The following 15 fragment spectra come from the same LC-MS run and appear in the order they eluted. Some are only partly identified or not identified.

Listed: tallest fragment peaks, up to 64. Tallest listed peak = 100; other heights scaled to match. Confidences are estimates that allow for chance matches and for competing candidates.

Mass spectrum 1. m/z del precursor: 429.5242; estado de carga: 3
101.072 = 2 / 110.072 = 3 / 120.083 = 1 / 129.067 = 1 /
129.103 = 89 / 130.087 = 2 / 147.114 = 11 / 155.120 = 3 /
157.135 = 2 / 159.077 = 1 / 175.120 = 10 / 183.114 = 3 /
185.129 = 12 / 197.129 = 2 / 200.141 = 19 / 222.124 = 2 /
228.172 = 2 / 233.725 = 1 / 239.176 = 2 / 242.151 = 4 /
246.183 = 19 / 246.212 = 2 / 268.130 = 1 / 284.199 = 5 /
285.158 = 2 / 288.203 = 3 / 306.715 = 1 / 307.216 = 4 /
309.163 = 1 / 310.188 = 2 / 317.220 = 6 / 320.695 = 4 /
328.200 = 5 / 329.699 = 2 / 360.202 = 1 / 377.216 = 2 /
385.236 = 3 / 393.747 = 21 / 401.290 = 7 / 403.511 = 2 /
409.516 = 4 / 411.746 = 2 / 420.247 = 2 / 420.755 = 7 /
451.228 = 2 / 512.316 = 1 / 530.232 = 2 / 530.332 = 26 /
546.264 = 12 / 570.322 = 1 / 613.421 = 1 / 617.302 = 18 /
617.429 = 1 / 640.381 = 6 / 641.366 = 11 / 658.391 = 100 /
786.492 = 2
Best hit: unknown

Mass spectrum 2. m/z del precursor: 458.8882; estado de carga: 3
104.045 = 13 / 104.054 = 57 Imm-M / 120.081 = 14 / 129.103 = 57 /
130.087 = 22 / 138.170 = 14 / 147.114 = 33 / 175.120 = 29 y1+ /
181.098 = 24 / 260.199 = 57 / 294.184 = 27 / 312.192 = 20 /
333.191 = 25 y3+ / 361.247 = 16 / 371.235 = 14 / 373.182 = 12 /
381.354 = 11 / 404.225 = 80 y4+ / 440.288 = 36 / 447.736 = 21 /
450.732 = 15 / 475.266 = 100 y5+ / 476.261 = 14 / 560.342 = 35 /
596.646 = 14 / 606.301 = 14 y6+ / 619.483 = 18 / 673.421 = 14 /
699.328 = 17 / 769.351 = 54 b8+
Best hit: ISHGTSDAMAASAR (strong)
Molecular formula: C54H91N19O21S | Share of listed intensity explained: 41% | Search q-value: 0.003

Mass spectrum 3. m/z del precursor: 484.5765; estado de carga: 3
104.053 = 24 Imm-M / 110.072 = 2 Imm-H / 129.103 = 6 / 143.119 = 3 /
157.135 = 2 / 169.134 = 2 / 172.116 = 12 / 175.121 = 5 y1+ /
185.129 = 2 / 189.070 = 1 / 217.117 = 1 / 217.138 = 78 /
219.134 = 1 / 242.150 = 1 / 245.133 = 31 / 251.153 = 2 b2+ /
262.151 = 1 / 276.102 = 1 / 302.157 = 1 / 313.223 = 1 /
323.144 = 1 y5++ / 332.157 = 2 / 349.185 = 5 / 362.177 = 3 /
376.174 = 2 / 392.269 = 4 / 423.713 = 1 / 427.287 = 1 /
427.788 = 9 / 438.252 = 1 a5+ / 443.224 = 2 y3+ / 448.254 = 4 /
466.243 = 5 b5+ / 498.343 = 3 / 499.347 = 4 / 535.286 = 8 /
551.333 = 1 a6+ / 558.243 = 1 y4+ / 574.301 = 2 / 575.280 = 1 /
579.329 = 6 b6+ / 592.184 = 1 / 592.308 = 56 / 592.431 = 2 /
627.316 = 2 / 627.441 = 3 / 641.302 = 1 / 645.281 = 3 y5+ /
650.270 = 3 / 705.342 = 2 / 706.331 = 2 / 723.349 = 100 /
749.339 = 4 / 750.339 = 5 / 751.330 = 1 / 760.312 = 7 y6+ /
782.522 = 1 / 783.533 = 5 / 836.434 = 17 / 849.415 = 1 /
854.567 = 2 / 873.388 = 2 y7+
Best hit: HLSGALLDSDMHR (strong)
Molecular formula: C60H98N20O20S | Share of listed intensity explained: 13% | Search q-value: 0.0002
Likely co-fragmented peptide: MLMGSVSSR (2+), giving 245.133: b2+, 262.151: y2+, 349.185: y3+, 376.174: b3+, 448.254: y4+, 535.286: y5+, 592.308: y6+, 706.331: b7+, 723.349: y7+, 836.434: y8+

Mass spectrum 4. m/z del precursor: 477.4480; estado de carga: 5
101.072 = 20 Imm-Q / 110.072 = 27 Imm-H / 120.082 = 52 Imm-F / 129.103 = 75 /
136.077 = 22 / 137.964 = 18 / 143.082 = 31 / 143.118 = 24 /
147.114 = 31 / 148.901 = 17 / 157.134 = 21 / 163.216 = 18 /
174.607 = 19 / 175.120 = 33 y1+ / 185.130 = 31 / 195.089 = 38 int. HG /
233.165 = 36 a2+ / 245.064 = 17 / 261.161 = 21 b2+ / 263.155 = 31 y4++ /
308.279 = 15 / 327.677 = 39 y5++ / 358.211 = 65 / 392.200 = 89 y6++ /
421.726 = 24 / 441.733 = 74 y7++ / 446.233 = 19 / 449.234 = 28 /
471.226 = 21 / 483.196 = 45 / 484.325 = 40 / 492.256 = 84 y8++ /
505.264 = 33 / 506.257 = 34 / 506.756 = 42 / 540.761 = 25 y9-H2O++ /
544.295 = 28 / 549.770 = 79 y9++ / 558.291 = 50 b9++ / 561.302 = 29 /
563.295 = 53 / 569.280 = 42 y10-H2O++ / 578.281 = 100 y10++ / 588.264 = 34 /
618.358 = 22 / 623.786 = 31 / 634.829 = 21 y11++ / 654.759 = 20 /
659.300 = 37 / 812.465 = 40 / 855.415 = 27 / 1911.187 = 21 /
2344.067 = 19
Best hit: IFDKFHQAQLGDTVEEHGRR (very strong)
Molecular formula: C104H159N33O32 | Share of listed intensity explained: 45% | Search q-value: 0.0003

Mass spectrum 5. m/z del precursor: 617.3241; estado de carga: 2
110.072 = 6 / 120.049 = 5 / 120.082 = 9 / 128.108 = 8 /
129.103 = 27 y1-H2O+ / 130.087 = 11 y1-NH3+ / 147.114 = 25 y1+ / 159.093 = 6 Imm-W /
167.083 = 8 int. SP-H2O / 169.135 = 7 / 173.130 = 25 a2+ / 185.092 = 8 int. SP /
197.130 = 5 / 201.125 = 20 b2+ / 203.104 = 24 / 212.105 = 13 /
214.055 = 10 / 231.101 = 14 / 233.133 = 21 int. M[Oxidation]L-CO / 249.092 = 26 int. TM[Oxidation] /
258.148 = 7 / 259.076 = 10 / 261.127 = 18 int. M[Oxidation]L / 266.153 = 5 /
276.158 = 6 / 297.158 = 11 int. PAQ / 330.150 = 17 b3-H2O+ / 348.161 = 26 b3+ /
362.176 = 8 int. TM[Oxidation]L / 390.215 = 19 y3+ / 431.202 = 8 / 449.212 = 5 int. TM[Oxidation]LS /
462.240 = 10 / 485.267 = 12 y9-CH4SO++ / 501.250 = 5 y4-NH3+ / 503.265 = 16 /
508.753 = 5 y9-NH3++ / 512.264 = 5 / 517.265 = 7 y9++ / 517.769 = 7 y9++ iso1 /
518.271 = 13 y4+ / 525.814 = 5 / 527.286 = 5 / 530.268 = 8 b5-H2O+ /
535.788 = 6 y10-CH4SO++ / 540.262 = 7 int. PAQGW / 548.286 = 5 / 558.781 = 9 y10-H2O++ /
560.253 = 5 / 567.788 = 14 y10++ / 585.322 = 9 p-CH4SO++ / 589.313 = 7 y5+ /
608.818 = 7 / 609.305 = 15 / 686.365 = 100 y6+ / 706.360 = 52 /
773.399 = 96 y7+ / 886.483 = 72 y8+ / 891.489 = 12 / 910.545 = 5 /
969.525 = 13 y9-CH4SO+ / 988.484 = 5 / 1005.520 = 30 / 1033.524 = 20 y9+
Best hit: VTM[Oxidation]LSPAQGWK (very strong)
Molecular formula: C55H88N14O16S | Share of listed intensity explained: 69% | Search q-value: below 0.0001
Likely co-fragmented peptide: TENGKPFWEK (2+), giving 231.101: b2+, 276.158: y2+, 462.240: y3+, 609.305: y4+, 706.360: y5+, 1005.520: y8+

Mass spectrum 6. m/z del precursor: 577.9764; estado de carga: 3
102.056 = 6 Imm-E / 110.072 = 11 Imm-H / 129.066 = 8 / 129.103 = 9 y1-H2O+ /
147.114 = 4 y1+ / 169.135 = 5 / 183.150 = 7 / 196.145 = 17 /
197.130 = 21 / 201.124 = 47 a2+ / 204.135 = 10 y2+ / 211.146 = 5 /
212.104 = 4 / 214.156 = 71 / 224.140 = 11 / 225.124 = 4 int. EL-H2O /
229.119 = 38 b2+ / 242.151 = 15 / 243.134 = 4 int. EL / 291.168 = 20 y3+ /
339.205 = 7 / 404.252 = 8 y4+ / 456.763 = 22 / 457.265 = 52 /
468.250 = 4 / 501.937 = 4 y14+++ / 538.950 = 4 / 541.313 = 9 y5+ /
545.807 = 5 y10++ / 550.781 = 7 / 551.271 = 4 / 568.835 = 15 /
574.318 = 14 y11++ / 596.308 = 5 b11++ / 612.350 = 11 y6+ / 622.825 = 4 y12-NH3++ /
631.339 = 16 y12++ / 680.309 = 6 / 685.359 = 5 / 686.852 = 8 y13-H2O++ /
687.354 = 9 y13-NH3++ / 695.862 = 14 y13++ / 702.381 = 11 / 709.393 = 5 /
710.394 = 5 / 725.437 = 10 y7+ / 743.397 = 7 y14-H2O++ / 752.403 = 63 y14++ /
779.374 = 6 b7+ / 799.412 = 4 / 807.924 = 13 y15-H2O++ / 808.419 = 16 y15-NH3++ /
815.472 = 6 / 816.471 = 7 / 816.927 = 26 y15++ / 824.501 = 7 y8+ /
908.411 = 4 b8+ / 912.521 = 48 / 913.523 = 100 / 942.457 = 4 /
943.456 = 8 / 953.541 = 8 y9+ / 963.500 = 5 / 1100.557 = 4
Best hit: VELENGHEVLAHISGK (very strong)
Molecular formula: C75H122N22O25 | Share of listed intensity explained: 46% | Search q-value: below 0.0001
Likely co-fragmented peptide: QIPLQEQLGK (2+), giving 242.151: b2+, 339.205: b3+, 702.381: y6+, 709.393: b6+, 815.472: y7+, 912.521: y8+

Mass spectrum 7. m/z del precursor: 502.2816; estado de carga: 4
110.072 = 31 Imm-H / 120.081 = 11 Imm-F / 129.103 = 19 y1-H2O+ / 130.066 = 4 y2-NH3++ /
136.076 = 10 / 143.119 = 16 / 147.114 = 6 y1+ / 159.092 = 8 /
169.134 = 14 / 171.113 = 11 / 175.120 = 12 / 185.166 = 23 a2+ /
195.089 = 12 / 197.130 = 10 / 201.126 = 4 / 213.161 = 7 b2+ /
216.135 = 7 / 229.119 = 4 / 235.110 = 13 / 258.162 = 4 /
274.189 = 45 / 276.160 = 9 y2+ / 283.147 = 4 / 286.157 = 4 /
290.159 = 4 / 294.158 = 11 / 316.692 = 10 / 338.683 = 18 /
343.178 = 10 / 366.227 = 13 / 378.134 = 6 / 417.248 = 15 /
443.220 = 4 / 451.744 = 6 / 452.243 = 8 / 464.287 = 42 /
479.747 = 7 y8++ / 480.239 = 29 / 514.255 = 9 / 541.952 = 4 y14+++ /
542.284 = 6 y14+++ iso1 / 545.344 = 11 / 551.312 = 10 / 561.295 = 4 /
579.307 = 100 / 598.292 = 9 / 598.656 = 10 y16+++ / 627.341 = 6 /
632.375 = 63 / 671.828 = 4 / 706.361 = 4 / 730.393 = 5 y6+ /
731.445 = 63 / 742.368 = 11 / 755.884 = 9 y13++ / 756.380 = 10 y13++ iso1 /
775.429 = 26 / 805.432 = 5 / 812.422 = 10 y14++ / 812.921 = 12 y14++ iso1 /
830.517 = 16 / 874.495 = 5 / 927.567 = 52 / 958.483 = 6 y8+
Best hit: LVAVLSKAEHPMHGLFEK (strong)
Molecular formula: C92H148N24O24S | Share of listed intensity explained: 20% | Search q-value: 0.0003

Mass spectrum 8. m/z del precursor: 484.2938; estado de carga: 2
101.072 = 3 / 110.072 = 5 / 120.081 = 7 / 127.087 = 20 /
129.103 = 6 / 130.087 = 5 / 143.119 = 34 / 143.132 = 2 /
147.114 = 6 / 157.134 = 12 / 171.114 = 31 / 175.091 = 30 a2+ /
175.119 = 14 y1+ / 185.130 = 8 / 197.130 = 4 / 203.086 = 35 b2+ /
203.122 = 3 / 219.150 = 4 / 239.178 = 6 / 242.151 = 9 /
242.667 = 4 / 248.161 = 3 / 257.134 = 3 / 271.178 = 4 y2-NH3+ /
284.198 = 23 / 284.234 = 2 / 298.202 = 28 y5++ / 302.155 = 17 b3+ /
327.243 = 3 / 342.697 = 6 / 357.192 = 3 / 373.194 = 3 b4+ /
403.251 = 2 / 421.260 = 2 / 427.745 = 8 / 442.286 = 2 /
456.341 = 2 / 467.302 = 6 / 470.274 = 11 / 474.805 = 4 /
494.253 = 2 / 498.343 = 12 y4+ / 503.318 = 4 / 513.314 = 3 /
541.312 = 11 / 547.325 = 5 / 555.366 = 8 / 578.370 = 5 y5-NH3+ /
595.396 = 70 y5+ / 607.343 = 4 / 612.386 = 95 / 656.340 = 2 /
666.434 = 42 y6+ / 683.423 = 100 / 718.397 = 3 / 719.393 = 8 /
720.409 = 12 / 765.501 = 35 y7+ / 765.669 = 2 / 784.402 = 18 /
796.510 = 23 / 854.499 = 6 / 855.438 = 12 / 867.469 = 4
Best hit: AMVAPPILR (strong)
Molecular formula: C44H78N12O10S | Share of listed intensity explained: 34% | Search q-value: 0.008

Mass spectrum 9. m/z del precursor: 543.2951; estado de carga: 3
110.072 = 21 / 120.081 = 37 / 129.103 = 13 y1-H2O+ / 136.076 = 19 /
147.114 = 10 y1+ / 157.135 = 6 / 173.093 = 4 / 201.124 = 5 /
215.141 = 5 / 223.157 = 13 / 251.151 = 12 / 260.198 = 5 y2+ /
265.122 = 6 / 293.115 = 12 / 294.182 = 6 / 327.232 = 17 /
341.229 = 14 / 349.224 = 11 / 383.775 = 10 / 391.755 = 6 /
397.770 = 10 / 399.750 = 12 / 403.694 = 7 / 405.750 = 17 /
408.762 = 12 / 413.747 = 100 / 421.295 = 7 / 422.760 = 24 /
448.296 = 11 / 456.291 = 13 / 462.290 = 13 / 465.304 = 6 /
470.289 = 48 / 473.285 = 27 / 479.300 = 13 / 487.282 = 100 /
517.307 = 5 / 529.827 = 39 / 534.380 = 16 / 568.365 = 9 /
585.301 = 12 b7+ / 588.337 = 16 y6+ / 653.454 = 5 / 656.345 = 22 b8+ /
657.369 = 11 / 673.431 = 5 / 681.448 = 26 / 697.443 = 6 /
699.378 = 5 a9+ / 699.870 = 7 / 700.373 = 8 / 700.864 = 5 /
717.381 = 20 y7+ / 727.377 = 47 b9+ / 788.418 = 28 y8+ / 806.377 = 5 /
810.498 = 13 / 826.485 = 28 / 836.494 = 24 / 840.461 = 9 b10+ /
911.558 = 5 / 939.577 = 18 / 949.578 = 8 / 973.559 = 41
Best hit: KAAGAADAALAEADAALK (very strong)
Molecular formula: C69H118N20O25 | Share of listed intensity explained: 17% | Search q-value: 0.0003

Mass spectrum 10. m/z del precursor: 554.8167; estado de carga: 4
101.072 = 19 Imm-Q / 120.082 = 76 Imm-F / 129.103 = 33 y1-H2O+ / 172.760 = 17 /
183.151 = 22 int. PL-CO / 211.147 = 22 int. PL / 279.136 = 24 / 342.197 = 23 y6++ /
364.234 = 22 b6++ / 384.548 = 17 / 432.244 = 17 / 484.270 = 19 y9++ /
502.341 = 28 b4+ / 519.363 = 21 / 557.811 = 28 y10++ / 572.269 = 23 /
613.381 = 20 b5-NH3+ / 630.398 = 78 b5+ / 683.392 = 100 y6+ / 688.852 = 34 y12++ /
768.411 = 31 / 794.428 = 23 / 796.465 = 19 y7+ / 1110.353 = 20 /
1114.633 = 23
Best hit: KILFQPLDFFGNLPEGRPK (strong)
Molecular formula: C106H162N26O26 | Share of listed intensity explained: 72% | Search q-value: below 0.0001

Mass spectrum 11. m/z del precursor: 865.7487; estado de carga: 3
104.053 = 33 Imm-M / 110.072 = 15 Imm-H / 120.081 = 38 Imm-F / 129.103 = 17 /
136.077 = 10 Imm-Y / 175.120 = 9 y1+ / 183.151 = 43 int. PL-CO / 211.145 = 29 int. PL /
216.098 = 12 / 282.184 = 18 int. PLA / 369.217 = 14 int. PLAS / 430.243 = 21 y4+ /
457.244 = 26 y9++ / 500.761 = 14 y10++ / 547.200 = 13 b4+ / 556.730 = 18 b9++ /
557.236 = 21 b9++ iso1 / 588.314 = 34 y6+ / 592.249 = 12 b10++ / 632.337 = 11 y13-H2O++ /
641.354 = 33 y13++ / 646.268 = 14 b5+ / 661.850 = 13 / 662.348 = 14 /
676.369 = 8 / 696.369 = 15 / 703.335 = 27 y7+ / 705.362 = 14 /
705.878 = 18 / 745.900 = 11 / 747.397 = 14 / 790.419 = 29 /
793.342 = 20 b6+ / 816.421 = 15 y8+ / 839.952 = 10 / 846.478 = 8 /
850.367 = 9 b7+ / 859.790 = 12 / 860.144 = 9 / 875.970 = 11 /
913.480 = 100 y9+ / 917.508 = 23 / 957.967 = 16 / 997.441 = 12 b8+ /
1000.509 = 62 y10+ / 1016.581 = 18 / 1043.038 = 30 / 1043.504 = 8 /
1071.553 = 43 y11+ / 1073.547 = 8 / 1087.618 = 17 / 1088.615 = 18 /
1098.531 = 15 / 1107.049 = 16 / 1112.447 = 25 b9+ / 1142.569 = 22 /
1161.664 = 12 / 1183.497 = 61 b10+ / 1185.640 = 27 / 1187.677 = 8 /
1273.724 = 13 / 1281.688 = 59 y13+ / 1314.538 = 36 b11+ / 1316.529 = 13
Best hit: MYHDVFGFDAMPLASPLDSAPGTR (very strong)
Molecular formula: C116H171N29O35S2 | Share of listed intensity explained: 65% | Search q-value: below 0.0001

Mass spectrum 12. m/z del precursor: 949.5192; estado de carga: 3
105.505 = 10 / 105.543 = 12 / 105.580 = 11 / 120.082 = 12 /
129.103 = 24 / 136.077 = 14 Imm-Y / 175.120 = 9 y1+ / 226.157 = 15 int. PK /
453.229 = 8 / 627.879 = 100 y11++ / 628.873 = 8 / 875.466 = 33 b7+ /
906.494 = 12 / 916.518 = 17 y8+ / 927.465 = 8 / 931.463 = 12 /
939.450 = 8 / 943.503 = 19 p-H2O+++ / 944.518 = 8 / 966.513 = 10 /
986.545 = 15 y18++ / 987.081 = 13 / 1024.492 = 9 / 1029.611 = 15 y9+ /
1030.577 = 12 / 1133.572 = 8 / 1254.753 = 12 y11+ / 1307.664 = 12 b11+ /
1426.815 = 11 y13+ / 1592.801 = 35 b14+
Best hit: ERYDLVVPTAYLGDPKIEAVLETVR (strong)
Molecular formula: C129H208N32O40 | Share of listed intensity explained: 62% | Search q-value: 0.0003

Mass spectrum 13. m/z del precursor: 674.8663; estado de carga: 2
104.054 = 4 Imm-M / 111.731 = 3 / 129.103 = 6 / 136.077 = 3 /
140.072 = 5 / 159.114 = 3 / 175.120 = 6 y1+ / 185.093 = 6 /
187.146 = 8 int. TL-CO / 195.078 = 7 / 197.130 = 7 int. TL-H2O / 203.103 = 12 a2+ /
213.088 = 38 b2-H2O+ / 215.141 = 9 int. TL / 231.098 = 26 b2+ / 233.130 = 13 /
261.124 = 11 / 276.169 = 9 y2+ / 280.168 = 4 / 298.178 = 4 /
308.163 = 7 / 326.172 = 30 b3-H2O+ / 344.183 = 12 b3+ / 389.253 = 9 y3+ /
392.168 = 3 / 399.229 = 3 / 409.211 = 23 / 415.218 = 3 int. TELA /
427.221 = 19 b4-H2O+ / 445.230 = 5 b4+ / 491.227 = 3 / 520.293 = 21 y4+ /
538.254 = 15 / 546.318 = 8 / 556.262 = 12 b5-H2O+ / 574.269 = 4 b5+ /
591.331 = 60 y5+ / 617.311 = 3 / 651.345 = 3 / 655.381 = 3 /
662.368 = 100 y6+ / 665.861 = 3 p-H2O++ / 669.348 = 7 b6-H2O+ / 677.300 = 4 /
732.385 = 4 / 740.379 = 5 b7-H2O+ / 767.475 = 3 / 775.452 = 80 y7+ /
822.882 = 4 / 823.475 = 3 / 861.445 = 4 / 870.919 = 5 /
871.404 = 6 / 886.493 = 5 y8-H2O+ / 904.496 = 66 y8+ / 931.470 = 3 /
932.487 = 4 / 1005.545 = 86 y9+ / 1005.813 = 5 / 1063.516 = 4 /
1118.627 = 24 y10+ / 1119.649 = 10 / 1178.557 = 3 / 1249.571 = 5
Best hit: ETLTELAAMLTR (very strong)
Molecular formula: C57H101N15O20S | Share of listed intensity explained: 77% | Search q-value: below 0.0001

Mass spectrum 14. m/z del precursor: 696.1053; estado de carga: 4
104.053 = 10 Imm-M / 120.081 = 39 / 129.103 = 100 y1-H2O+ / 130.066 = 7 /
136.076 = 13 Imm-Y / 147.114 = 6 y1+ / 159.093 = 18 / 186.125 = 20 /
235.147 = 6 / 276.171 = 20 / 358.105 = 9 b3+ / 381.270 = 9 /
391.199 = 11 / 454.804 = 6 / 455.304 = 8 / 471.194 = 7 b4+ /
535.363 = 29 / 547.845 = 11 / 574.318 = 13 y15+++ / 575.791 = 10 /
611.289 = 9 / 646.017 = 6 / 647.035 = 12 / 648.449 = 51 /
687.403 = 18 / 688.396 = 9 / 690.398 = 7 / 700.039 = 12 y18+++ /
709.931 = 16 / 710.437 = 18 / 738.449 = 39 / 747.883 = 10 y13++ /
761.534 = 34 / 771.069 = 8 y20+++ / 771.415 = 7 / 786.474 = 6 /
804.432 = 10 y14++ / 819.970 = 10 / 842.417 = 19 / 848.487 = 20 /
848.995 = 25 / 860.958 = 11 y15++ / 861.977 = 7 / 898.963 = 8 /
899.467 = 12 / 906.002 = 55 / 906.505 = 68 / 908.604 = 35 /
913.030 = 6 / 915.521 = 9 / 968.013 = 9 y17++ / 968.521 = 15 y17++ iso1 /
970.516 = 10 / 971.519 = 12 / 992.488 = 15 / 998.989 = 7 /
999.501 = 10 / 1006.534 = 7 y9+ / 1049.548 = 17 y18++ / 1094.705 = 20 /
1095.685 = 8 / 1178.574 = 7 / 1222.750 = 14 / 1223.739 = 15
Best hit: [Gln->pyro-Glu]-QDMLNVYDVLLHDHVVMMKDAALK (strong)
Molecular formula: C123H197N31O36S3 | Share of listed intensity explained: 24% | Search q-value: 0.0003

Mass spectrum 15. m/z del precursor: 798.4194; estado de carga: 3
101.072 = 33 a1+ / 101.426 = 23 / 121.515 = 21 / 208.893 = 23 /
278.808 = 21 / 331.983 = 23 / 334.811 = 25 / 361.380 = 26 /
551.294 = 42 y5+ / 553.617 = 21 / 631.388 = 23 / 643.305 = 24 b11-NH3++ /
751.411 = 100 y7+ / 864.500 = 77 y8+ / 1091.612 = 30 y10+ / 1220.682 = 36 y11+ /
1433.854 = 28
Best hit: QPQYKPM[Oxidation]NVAEQVISLFAGTR (strong)
Molecular formula: C106H169N29O32S | Share of listed intensity explained: 59% | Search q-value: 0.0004

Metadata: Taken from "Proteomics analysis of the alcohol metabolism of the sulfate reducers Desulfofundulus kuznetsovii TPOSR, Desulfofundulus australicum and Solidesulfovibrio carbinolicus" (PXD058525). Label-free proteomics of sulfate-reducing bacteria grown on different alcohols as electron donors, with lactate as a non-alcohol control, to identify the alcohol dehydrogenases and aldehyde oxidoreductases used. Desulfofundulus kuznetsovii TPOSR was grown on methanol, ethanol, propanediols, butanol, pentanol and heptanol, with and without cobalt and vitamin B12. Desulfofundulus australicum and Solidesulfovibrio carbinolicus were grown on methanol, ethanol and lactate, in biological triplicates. Sample details: material: cells; genotype: wild type; treatment: electron donor: methanol; dose: 20 mM; medium: sulfate basal medium with cobalt and vitamin B12; time: mid-exponential phase. Enzyme: trypsin. Fragmentation by HCD; spectra measured on Orbitrap Exploris 480.